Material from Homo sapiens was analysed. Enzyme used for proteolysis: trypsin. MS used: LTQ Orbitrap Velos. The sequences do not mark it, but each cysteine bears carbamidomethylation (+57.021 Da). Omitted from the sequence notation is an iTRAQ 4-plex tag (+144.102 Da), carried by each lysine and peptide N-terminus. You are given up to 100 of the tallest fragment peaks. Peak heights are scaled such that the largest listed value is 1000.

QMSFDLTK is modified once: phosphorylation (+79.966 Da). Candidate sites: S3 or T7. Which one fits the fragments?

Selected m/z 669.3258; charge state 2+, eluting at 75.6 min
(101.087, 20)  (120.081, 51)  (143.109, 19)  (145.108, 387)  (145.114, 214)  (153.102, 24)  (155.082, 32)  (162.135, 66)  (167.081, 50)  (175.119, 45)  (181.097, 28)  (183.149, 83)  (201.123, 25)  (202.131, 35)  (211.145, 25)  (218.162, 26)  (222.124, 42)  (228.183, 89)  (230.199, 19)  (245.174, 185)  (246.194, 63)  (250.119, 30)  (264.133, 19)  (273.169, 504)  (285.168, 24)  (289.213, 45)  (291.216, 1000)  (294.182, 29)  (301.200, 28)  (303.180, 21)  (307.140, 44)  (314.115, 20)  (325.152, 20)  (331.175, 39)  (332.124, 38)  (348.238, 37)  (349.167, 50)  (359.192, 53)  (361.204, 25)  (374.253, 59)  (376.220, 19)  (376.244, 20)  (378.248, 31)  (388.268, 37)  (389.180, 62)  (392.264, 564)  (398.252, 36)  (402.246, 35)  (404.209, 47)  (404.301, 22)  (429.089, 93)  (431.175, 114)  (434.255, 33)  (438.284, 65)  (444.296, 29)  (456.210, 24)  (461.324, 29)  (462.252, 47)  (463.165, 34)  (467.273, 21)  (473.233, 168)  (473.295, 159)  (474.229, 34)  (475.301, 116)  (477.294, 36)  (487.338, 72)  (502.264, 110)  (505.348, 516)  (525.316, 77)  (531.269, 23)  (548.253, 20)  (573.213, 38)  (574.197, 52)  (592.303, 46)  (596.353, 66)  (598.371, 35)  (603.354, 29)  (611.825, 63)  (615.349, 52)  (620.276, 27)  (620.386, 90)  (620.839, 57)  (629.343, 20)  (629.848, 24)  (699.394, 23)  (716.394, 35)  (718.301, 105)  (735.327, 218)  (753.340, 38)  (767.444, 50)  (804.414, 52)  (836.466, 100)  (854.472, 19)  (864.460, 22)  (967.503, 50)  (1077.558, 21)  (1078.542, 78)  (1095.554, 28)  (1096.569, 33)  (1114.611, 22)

The signal assigned to y(2) at 392.264, y(3) at 505.348 and y(5) at 767.444 is compatible with S3 and not with T7. The modification lies on S3, hence QMS[Phospho]FDLTK.

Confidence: confident, 99%
Peak annotations: 120.081 = imm F, 245.174 = a(1), 273.169 = b(1), 291.216 = y(1), 374.253 = y(2)-H2O, 392.264 = y(2), 404.209 = b(2), 473.233 = b(3)-H3PO4, 487.338 = y(3)-H2O, 505.348 = y(3), 603.354 = y(4)-NH3, 735.327 = b(5)-H3PO4, 767.444 = y(5), 836.466 = y(6)-H3PO4, 967.503 = y(7)-H3PO4